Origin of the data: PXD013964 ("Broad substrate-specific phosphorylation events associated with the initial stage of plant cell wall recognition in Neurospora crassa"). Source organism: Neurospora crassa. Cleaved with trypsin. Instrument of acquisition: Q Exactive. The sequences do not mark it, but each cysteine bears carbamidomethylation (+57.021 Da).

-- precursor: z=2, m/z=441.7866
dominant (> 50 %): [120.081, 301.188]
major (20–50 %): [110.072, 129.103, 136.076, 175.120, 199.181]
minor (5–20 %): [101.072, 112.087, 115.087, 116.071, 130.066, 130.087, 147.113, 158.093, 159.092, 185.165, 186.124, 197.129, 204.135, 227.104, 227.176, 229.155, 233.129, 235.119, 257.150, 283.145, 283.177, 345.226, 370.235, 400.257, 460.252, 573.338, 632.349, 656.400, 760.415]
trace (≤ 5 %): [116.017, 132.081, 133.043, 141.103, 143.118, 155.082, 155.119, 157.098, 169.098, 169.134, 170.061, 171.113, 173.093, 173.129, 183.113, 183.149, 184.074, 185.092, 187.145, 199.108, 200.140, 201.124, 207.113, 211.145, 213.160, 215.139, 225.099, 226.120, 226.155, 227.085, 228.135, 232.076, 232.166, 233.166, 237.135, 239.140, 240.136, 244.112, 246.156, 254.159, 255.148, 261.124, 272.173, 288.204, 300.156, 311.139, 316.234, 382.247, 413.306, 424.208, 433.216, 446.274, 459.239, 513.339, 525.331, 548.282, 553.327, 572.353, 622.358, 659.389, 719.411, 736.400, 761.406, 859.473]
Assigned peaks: [(129.103, "y1-H2O"), (130.087, "y1-NH3"), (147.113, "y1"), (186.124, "y2-H2O"), (199.181, "a2"), (204.135, "y2"), (227.176, "b2"), (283.177, "y3-H2O"), (301.188, "y3"), (370.235, "b3"), (382.247, "y4-H2O"), (400.257, "y4"), (513.339, "y5"), (656.400, "y6")]
What it could be:
  ILE[Methyl]IVPGK (confidence 0.90)
PTMs: methylation on E3; Precursor mass error: +0.0 ppm; Cleavages seen: 6 of 7; Neutral mass: 881.559 Da; Stretches of unproven order: none